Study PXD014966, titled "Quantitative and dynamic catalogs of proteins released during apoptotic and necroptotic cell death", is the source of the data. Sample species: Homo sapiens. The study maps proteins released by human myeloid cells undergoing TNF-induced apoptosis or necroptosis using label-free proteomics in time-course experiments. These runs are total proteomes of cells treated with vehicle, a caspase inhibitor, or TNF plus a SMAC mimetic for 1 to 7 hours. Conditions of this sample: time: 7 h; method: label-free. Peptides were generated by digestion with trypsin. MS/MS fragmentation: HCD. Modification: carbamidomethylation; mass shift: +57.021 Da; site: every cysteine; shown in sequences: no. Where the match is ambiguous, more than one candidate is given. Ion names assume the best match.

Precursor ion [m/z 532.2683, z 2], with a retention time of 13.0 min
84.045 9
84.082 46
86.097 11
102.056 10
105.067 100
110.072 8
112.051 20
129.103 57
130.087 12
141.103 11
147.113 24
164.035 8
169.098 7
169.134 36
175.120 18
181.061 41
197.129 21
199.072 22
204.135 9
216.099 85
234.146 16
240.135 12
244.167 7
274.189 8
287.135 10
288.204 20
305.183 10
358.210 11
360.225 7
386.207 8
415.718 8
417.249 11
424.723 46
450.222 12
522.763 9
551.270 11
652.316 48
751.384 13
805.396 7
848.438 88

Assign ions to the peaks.
848.438 = y(8)+ | 216.099 = b(2)+ | 129.103 = y(1)-H2O+ | 652.316 = y(6)+ | 84.082 = immonium K-NH3 | 424.723 = y(8)++ | 169.134 = int. PV-CO | 147.113 = y(1)+ | 199.072 = b(2)-NH3+ | 197.129 = int. PV | 234.146 = y(2)+ | 751.384 = y(7)+ | 450.222 = y(4)+ | 130.087 = y(1)-NH3+ | 551.270 = y(5)+ | 102.056 = immonium E | 84.045 = immonium E-H2O | 415.718 = y(8)-H2O++

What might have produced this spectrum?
{"SQPVTTSESK": 0.99}